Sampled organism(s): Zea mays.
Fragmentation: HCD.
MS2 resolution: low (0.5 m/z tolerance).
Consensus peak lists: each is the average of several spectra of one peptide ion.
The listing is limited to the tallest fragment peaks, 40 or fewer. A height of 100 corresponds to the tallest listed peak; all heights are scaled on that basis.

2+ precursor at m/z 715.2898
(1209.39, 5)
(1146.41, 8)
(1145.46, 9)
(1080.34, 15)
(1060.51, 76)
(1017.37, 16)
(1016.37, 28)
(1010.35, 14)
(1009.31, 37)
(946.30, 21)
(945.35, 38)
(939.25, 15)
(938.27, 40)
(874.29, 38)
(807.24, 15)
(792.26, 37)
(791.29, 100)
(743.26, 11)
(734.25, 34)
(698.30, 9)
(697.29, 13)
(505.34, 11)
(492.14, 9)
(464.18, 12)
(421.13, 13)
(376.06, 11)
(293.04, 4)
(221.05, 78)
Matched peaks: y6 at 734.25 | y7 +G at 791.29 | y8 +M[Oxidation] at 938.27 | y9 +A at 1009.31 | y9++ at 505.34 | y10 +A at 1080.34 | y11 +E at 1209.39 | b2 +GY at 221.05 | b4 +EA at 421.13 | b5 +A at 492.14 | a5 at 464.18 | y7 M+1 at 792.26 | y8 M+1 at 939.25 | y9 M+1 at 1010.35
Possible sequences: {"GYEAAM[Oxidation]GPMDTDR": 0.98}
Elemental formula: C57H88N16O23S2; Calculated monoisotopic mass: 1428.5650 Da; Cleavages seen: 6 of 12; Residues whose order the peaks leave open: G1-Y2, P8-R13